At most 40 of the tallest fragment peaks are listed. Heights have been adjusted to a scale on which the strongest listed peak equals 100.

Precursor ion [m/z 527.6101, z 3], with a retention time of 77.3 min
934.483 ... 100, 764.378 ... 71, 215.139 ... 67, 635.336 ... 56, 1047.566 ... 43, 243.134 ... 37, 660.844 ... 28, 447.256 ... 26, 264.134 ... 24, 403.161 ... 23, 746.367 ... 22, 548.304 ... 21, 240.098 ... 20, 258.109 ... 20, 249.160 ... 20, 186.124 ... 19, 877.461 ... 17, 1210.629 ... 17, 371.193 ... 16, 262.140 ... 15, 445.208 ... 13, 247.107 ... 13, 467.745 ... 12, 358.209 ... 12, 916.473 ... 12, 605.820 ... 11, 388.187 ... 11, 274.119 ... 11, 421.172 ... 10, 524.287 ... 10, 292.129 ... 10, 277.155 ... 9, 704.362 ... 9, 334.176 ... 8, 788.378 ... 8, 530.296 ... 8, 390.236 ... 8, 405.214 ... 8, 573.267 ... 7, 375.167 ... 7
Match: IEQYLGIESTGKDK
Certainty: 0.99
Calculated monoisotopic mass: 1579.8094 Da
Matched intensity: 90%
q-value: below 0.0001
Protein: Outer membrane lipoprotein BamD-like domain-containing protein (CT0640, Q8KEP6)
Organism: Chlorobaculum tepidum
Neutral mass: 1579.808 Da
Order not fixed by the main ion series: I1-E2, D13-K14
Matched peaks: 186.124 [int GK]; 215.139 [a2]; 240.098 [int EQ-H2O]; 243.134 [b2]; 249.160 [int YL-CO]; 258.109 [int EQ]; 262.140 [y2]; 264.134 [int QY-CO]; 277.155 [int YL]; 292.129 [int QY]; 334.176 [int YLG]; 371.193 [b3]; 390.236 [y3]; 403.161 [int EQY-H2O]; 405.214 [int QYL]; 421.172 [int EQY]; 447.256 [y4]; 467.745 [y9^2]; 524.287 [y10^2]; 530.296 [y5-H2O]; 548.304 [y5]; 605.820 [y11^2]; 635.336 [y6]; 660.844 [y12-H2O^2]; 704.362 [b6]; 746.367 [y7-H2O]; 764.378 [y7]; 877.461 [y8]; 916.473 [y9-H2O]; 934.483 [y9]; 1047.566 [y10]; 1210.629 [y11]

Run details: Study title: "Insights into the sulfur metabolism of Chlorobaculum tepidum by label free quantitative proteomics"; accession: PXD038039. Organism: Chlorobaculum tepidum TLS. Protein digestion was performed with trypsin. Fragmentation mode: HCD.